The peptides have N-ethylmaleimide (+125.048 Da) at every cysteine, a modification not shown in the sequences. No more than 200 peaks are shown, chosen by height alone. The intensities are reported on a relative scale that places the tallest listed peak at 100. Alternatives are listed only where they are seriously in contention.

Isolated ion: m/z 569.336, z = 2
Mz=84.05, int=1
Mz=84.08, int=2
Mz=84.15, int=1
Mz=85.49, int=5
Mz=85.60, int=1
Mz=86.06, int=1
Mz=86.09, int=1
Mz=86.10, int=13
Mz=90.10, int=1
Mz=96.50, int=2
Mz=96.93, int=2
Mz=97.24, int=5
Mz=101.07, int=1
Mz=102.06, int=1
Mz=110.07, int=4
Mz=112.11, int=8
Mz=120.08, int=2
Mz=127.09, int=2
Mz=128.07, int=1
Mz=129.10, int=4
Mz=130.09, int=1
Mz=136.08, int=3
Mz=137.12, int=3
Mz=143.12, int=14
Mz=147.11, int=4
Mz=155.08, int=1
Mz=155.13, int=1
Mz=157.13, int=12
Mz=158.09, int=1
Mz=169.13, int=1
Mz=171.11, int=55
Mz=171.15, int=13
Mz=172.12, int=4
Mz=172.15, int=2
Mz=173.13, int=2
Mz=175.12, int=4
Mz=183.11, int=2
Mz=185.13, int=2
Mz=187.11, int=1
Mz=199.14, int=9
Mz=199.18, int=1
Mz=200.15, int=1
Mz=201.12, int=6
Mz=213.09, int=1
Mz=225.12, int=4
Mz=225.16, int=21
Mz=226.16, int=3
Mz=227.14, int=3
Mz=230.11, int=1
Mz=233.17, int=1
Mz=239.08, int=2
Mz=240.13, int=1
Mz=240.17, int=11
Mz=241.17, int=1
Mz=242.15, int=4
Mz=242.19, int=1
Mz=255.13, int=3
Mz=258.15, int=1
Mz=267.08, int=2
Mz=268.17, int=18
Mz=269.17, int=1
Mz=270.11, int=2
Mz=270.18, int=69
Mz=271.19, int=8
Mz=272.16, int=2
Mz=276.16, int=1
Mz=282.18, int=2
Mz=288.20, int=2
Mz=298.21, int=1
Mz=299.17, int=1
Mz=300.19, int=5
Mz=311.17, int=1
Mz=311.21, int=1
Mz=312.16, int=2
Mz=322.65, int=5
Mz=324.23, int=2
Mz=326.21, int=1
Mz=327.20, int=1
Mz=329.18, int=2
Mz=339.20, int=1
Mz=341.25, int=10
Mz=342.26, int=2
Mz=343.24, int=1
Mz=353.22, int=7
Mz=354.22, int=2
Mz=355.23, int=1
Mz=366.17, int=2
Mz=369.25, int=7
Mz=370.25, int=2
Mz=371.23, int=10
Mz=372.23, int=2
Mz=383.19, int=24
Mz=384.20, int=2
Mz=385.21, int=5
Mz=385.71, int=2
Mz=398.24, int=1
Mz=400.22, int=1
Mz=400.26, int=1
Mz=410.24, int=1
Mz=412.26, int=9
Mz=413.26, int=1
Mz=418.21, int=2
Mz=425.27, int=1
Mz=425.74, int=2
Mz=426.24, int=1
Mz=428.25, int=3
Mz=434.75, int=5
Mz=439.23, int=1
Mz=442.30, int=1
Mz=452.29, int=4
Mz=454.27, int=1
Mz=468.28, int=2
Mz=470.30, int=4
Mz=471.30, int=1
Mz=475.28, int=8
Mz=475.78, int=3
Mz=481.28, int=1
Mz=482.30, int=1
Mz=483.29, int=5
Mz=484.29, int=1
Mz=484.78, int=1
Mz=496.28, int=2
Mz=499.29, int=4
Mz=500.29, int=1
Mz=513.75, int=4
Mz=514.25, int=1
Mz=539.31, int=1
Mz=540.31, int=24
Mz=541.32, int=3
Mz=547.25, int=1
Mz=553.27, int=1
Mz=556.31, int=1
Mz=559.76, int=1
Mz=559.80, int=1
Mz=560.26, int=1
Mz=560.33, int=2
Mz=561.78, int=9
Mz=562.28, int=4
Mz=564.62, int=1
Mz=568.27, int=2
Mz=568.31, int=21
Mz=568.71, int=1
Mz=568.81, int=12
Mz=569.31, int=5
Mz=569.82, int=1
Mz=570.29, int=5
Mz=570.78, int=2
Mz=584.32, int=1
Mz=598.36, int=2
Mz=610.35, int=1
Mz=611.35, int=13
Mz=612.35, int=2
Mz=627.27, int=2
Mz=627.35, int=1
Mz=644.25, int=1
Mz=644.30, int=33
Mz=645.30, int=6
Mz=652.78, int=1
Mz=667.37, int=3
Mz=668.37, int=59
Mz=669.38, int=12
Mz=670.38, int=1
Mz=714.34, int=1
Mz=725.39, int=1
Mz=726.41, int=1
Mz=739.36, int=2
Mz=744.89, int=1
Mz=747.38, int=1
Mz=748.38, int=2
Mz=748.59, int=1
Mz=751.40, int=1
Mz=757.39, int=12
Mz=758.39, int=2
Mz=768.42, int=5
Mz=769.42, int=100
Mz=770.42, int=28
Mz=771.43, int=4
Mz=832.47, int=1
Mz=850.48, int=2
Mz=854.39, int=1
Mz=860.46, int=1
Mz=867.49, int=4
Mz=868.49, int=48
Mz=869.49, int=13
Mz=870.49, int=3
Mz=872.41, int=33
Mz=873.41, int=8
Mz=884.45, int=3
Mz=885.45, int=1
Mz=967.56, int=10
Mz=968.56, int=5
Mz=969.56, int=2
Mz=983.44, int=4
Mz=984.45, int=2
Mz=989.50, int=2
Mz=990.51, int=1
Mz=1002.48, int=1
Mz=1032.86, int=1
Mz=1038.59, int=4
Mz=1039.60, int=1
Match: VAVVTGAGAGLGR[Label:13C(6)15N(4)], 0.99
Modifications: a heavy SILAC label on R13; Elemental formula: C42[13C]6H86N12[15N]4O15; Calculated monoisotopic mass: 1136.6541 Da; Explained intensity: 60%; Bonds covered: 12 of 12; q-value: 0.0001; Source protein: Peroxisomal multifunctional enzyme type 2 (Mfe2, Q9VXJ0); Residues: 14-26; Precursor neutral mass: 1136.657 Da
Fragment matches: 185.13 (y1), 242.15 (y2), 355.23 (y3), 412.26 (y4), 483.29 (y5), 540.31 (y6), 611.35 (y7), 668.37 (y8), 769.42 (y9), 385.21 (y9^2), 868.49 (y10), 434.75 (y10^2), 967.56 (y11), 484.29 (y11^2), 1038.59 (y12), 171.11 (b2), 270.18 (b3), 369.25 (b4), 470.30 (b5), 598.36 (b7), 726.41 (b9), 225.12 (y2-17), 751.40 (y9-18), 850.48 (y10-18), 425.74 (y10-18^2), 475.28 (y11-18^2), 452.29 (b5-18), 143.12 (a2), 242.19 (a3), 341.25 (a4), 442.30 (a5), 560.33 (prec-18^2), 171.15 (internal-VV-28), 173.13 (internal-VT-28), 183.11 (internal-VT-18), 199.14 (internal-VV), 201.12 (internal-VT), 230.11 (internal-TGA), 240.13 (internal-VTG-18), 258.15 (internal-VTG), 282.18 (internal-VVT-18), 299.17 (internal-GAGL), 300.19 (internal-VVT), 329.18 (internal-VTGA), 371.23 (internal-AVVT), 86.10 (imm L/I), 172.12 (b2 isotope), 172.15 (internal-VV-28 isotope), 200.15 (internal-VV isotope), 271.19 (b3 isotope), 342.26 (a4 isotope), 370.25 (b4 isotope), 372.23 (internal-AVVT isotope), 385.71 (y9^2 isotope), 413.26 (y4 isotope), 426.24 (y10-18^2 isotope), 471.30 (b5 isotope), 475.78 (y11-18^2 isotope), 484.78 (y11^2 isotope), 541.32 (y6 isotope), 612.35 (y7 isotope), 669.38 (y8 isotope), 670.38 (y8 2nd isotope), 770.42 (y9 isotope), 771.43 (y9 2nd isotope), 869.49 (y10 isotope), 870.49 (y10 2nd isotope), 968.56 (y11 isotope), 969.56 (y11 2nd isotope), 1039.60 (y12 isotope)

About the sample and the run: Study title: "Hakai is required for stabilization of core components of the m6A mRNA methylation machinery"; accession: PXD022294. Sample source (organism): Drosophila melanogaster. Conditions of this sample: strain: S2R+; material: cells; silac mix: Hakai knockdown (heavy) vs lacZ control knockdown (light), forward. The proteins underwent trypsin digestion. Recorded with HCD fragmentation (instrument: Q Exactive Plus).